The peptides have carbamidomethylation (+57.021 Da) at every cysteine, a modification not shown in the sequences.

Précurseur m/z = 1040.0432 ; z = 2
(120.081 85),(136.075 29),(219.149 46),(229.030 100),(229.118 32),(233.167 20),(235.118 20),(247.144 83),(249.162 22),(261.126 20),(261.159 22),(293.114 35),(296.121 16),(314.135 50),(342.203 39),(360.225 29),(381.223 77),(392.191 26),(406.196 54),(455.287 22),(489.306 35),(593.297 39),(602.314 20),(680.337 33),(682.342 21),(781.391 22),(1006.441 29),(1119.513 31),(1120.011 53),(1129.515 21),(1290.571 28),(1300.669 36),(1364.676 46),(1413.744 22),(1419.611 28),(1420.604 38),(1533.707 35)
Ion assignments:
489.306  y5
1364.676  y13
229.118  b2 +DI
342.203  b3 +L
455.287  b4 +L
602.314  b5 +M(ox)
1300.669  y13-CH4SO
What it could be:
1. DILLM(ox)LSDM(ox)DINAIAGTLK	90%
Modifications: oxidation on M5 and oxidation on M9 | Formula: C89H155N21O31S2 | Precursor error: +3.8 ppm | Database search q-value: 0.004 | Precursor neutral mass: 2078.072 Da

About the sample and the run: The sample is from Homo sapiens. Conditions of this sample: material: frontal cortex; clinical group: Alzheimer's disease. Cleaved with trypsin. Tandem mass spectra were obtained on Orbitrap Eclipse by means of HCD fragmentation.